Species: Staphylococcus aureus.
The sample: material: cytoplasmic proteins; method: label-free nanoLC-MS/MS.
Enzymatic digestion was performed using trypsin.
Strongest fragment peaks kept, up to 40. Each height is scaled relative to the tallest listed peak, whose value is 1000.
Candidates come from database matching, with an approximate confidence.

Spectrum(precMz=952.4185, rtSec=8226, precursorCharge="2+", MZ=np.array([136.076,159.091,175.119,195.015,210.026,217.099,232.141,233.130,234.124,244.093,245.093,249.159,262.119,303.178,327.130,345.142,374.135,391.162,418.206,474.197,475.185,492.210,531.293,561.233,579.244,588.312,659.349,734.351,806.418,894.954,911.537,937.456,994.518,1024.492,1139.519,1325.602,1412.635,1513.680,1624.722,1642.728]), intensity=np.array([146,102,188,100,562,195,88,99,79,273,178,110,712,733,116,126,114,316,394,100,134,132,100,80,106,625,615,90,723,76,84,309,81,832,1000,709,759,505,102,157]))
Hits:
#1 FNETSWDSMFAGLDAGR | 99%
Elemental formula: C83H118N22O28S; Monoisotopic mass: 1902.8207 Da; Bond coverage: 15 of 16; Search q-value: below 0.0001; Measured neutral mass: 1902.822 Da; Residues whose order the peaks leave open: F1-N2
Explained peaks: 175.119 is y1, 232.141 is y2, 303.178 is y3, 418.206 is y4, 531.293 is y5, 588.312 is y6, 659.349 is y7, 806.418 is y8, 937.456 is y9, 1024.492 is y10, 1139.519 is y11, 1325.602 is y12, 1412.635 is y13, 1513.680 is y14, 1642.728 is y15, 262.119 is b2, 391.162 is b3, 492.210 is b4, 579.244 is b5, 1624.722 is y15-H2O, 245.093 is b2-NH3, 374.135 is b3-NH3, 474.197 is b4-H2O, 475.185 is b4-NH3, 561.233 is b5-H2O, 234.124 is a2, 244.093 is NE internal, 327.130 is NET-H2O internal, 345.142 is NET internal, 159.091 is imm. W